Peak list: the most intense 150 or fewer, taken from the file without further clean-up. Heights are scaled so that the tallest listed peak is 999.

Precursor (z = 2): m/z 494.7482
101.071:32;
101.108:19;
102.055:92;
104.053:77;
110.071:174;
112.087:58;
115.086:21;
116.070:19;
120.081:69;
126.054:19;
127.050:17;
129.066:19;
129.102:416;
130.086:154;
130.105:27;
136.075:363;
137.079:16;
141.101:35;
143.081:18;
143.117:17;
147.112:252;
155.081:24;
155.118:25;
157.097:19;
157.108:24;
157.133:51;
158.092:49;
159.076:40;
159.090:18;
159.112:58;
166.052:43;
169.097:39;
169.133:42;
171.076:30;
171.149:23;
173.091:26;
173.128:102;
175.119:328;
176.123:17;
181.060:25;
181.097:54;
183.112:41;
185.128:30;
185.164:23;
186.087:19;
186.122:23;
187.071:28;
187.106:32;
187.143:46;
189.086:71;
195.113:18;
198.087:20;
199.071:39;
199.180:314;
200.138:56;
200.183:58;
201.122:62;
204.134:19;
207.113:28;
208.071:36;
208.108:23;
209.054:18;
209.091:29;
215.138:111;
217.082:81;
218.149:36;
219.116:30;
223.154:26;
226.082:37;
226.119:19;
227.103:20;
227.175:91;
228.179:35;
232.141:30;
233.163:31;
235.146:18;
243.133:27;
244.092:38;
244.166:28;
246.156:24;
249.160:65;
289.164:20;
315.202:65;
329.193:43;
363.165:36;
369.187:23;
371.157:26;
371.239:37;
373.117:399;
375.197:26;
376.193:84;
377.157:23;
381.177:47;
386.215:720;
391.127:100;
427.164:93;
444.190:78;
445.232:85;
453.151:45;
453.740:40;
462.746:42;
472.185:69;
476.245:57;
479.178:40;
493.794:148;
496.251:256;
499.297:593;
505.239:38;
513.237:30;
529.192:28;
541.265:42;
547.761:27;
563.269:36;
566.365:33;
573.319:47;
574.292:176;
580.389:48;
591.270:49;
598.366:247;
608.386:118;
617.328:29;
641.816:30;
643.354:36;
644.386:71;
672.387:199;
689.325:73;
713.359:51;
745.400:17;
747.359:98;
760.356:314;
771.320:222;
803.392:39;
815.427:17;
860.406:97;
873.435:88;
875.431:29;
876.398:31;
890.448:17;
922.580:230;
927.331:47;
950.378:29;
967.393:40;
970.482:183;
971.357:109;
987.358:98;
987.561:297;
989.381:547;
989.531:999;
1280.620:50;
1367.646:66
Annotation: 175.119 y1, 232.141 y2, 329.193 y3, 386.215 y4, 499.297 y5, 598.366 y6, 745.400 y7, 244.092 b2, 391.127 b3, 157.108 y1-H2O, 158.092 y1-NH3, 369.187 y4-NH3, 226.082 b2-H2O, 373.117 b3-H2O, 472.185 b4-H2O, 102.055 a1, 462.746 p-CH4SO 2+, 104.053 M immonium, 112.087 R-NH3 immonium, 176.123 y1 iso1
Assignment: ENM[Oxidation]VLGPGR
Match confidence: 99%
Also possible: -
Elemental formula: C40H69N13O14S
Calculated monoisotopic mass: 987.4808 Da
Explained intensity: 23%
From protein: Acyl-CoA dehydrogenase family member 10 (ACAD10, Q6JQN1)
Measured neutral mass: 987.482 Da

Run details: Sample: Homo sapiens. The protease used was trypsin. The instrument used was Q Exactive. Fragment peaks have been charge-reduced to 1+ wherever their charge could be determined.